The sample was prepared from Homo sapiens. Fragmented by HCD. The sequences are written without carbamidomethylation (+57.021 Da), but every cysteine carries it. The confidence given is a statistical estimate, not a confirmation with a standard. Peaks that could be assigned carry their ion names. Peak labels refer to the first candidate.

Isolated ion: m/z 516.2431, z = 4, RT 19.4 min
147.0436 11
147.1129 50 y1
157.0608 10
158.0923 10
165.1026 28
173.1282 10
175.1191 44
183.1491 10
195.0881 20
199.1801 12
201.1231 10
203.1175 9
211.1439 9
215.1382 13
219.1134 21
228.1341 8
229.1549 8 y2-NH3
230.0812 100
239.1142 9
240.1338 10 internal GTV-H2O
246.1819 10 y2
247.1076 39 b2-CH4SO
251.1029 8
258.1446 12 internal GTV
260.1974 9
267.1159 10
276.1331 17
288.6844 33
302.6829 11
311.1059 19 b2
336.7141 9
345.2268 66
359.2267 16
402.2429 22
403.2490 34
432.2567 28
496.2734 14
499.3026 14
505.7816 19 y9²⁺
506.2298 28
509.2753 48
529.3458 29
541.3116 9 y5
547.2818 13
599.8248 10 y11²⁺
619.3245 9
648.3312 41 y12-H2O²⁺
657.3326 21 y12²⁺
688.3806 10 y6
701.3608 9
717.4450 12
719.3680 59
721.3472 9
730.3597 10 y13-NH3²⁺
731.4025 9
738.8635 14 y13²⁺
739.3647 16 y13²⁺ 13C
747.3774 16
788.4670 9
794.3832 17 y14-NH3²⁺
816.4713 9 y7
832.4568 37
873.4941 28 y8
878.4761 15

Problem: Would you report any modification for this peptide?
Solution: Yes, modified as follows: oxidation on M2.

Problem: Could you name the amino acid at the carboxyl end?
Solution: Lysine, symbol K.

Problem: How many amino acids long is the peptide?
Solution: It has 17 residues.

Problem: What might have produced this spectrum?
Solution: YM(+15.99)FQYDSTHGKFHGTVK
Match confidence: 99%

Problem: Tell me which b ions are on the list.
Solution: b2.